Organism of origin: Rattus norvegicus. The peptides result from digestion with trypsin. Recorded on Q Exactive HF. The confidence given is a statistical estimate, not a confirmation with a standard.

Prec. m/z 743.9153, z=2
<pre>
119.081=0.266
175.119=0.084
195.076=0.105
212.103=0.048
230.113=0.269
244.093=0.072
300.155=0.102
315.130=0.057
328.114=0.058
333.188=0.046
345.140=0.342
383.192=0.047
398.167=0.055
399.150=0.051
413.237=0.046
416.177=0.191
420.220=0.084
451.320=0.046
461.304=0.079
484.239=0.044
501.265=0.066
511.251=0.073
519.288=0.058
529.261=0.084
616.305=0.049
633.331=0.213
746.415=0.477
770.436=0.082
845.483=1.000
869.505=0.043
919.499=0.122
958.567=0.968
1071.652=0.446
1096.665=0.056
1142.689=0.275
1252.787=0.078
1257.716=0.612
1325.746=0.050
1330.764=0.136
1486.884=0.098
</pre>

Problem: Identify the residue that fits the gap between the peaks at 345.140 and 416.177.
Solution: The difference is 71.037, which corresponds to alanine (A), residue mass 71.037.

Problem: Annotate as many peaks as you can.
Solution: y1 +R at 175.119, y3 +GT at 333.188, y4 +S at 420.220, y5 +V at 519.288, y6 +N at 633.331, y7 +L at 746.415, y8 +V at 845.483, y9 +I at 958.567, y10 +L at 1071.652, y11 +A at 1142.689, y12 +D at 1257.716, b2 +TQ at 230.113, b3 +D at 345.140, b4 +A at 416.177, b5 +L at 529.261, y6-17 at 616.305, b2-18 at 212.103, b3-17 at 328.114, b4-18 at 398.167, b4-17 at 399.150, b5-18 at 511.251, a5 at 501.265, int(QD) at 244.093, int(DAL) at 300.155, int(QDA) at 315.130, int(DALI) at 413.237

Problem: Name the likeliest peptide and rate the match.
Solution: TQDALIVLNVSGTR, firm, 99%

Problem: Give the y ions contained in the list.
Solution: y1, y3, y4, y5, y6, y7, y8, y9, y10, y11 and y12.